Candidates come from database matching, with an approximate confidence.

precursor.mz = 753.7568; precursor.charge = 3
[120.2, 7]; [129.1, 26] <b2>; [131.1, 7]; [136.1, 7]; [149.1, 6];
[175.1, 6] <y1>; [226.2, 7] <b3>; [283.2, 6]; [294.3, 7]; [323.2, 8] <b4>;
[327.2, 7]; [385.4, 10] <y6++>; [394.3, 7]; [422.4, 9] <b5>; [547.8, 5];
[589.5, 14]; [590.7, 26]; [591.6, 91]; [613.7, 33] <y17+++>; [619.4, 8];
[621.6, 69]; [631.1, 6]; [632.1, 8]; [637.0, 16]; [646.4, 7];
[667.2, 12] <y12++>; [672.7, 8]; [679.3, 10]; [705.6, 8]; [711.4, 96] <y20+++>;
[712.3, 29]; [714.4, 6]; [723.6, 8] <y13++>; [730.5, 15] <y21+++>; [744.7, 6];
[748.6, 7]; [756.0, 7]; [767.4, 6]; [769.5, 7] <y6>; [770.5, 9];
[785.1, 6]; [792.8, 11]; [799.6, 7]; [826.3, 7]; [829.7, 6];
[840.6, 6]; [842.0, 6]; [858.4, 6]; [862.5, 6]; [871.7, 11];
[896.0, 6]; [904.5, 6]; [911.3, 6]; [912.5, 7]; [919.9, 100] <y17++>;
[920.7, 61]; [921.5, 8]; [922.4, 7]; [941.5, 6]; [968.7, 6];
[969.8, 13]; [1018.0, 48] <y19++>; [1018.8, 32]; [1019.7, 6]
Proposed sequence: AGPPVPASHIAPAPVQPPMIRR (0.99)
Modifications: none | Elemental formula: C102H167N31O25S | Theoretical neutral mass: 2258.2470 Da | Matched intensity: 38% | Protein: AT-rich interactive domain-containing protein 1A (ARID1A, O14497) | Position in protein: 1616-1637 | Measured neutral mass: 2258.249 Da

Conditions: The sample analysed here came from Homo sapiens. Recorded for this sample: extract: on-bead tryptic digest of immunoprecipitate; method: Orbitrap Fusion. The digesting enzyme was trypsin. Precursor fragmentation: HCD. Low-resolution MS/MS; allow 0.5 m/z on fragment masses.